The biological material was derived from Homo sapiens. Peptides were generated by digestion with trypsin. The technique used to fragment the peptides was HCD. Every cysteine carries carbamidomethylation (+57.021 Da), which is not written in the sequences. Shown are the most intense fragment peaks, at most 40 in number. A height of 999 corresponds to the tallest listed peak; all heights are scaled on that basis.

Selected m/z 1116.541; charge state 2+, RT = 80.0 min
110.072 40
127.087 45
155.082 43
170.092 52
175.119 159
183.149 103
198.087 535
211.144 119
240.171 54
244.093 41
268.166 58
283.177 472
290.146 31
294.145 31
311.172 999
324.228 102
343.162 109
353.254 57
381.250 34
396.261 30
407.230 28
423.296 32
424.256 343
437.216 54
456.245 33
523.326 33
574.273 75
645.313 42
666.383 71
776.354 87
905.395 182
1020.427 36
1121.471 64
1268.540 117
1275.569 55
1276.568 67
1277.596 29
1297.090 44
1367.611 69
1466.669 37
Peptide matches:
1) (carb)-GPLLVQDVVFTDEMAHFDR [0.99]
Theoretical neutral mass: 2231.0681 Da | Matched intensity: 88% | Cleavages seen: 16 of 18 | Species: Homo sapiens | Measured neutral mass: 2231.067 Da | Residues whose order the peaks leave open: G1-P2, Q6-D7
Fragment assignments:
m/z 175.119: y1 +R
m/z 290.146: y2 +D
m/z 437.216: y3 +F
m/z 574.273: y4 +H
m/z 645.313: y5 +A
m/z 776.354: y6 +M
m/z 905.395: y7 +E
m/z 1020.427: y8 +D
m/z 1121.471: y9 +T
m/z 1268.540: y10 +F
m/z 1367.611: y11 +V
m/z 1466.669: y12 +V
m/z 198.087: b2 +(carb)-GP
m/z 311.172: b3 +L
m/z 424.256: b4 +L
m/z 523.326: b5 +V
m/z 170.092: a2
m/z 283.177: a3
m/z 396.261: a4
m/z 183.149: int(PL-CO)
m/z 211.144: int(PL)
m/z 244.093: int(QD)
m/z 324.228: int(PLL)
m/z 343.162: int(VQD)
m/z 423.296: int(PLLV)
m/z 456.245: int(LVQD)
m/z 666.383: int(PLLVQD)
m/z 110.072: immonium H